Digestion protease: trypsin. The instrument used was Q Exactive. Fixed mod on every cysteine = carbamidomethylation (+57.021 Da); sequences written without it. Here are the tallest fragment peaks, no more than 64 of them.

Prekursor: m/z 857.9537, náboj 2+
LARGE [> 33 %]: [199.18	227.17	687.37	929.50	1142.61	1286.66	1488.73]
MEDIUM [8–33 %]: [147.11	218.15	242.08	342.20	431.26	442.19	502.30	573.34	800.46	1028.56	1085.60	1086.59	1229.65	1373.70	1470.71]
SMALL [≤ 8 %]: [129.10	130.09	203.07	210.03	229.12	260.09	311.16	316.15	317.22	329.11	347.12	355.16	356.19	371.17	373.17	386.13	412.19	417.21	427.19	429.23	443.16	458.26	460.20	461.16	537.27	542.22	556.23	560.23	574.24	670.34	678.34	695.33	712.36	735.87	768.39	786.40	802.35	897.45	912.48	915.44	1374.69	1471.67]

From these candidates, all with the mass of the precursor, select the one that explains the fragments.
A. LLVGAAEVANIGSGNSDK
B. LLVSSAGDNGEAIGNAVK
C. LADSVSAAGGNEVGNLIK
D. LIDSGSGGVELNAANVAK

Answer: D

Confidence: 99%
Assignments: 129.10 (y1-H2O), 130.09 (y1-NH3), 147.11 (y1), 199.18 (a2), 203.07 (int. DS), 218.15 (y2), 227.17 (b2), 229.12 (int. ID), 242.08 (int. DSG-H2O), 260.09 (int. DSG), 316.15 (int. IDS), 317.22 (y3), 342.20 (b3), 356.19 (int. AANV), 371.17 (int. NAAN), 373.17 (int. IDSG), 429.23 (b4), 431.26 (y4), 502.30 (y5), 573.34 (y6), 678.34 (y15-H2O²⁺), 687.37 (y7), 735.87 (y16-H2O²⁺), 768.39 (b9-H2O), 786.40 (b9), 800.46 (y8), 912.48 (y9-NH3), 915.44 (b10), 929.50 (y9), 1028.56 (y10), 1085.60 (y11), 1142.61 (y12), 1229.65 (y13), 1286.66 (y14), 1373.70 (y15), 1470.71 (y16-H2O), 1488.73 (y16)